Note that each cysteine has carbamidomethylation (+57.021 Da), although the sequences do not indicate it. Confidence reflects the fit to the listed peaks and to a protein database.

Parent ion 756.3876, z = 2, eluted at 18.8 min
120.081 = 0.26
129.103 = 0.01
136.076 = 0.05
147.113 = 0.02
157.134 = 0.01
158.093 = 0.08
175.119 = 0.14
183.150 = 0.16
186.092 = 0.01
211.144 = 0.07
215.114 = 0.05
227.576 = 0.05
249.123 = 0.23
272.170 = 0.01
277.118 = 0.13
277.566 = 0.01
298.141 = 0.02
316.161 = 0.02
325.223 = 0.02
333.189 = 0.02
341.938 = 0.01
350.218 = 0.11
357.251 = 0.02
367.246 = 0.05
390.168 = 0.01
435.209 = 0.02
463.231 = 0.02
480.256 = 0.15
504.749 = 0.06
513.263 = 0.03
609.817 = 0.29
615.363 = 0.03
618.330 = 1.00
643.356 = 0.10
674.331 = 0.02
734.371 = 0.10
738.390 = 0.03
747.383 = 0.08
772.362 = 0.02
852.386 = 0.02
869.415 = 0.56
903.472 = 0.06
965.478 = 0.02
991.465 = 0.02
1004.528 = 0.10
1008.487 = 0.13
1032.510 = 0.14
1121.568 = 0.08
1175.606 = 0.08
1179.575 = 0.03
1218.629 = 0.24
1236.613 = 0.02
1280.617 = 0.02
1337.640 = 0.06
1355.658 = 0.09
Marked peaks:
- y(1)+, 175.119
- y(3)+, 333.189
- y(4)+, 480.256
- y(6)+, 772.362
- y(7)+, 869.415
- y(7)++, 435.209
- y(8)++, 513.263
- y(10)++, 618.330
- b(2)+, 277.118
- b(5)+, 643.356
- b(7)+, 903.472
- b(8)+, 1032.510
- b(9)+, 1179.575
- b(10)+, 1280.617
- b(11)+, 1337.640
- y(1)-NH3+, 158.093
- y(2)-NH3+, 215.114
- y(3)-NH3+, 316.161
- y(4)-NH3+, 463.231
- y(7)-NH3+, 852.386
- y(8)-NH3+, 1008.487
- y(8)-NH3++, 504.749
- y(9)-NH3+, 1121.568
- y(10)-NH3+, 1218.629
- y(10)-NH3++, 609.817
- y(11)-NH3++, 674.331
- a(2)+, 249.123
- a(5)+, 615.363
- precursor-H2O++, 747.383
- internal-PI-CO, 183.150
- internal-PI, 211.144
- internal-PIR, 367.246
- internal-PYE, 390.168
- immonium F, 120.081
- immonium Y, 136.076
Best match: FEPIRPYEFTGR
Certainty: 99%
Mods: none
Molecular formula: C71H102N18O19
Monoisotopic mass: 1510.7569 Da
Share of listed intensity explained: 85%
Bonds covered: 9 of 11
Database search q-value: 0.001
Source protein: Sulfite reductase [NADPH] hemoprotein beta-component (cysI, Q8X7U2)
Measured neutral mass: 1510.761 Da
Residues whose order the peaks leave open: F1-E2, P3-I4

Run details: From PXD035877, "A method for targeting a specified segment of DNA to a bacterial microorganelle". The sample under study is from Escherichia coli. Experimental condition: strain: JW0336 (Keio collection, lacI deletion); material: affinity-purified Pdu microcompartments; treatment: L-arabinose induction; dose: 0.4% L-arabinose; time: 1 h induction; medium: M9 minimal medium with 0.2% glucose; extract: SDS-PAGE gel band tryptic digest; method: nanoLC C18, solariX XR FT-ICR, HCD MS/MS. Cleavage enzyme: trypsin. Frag. method: HCD.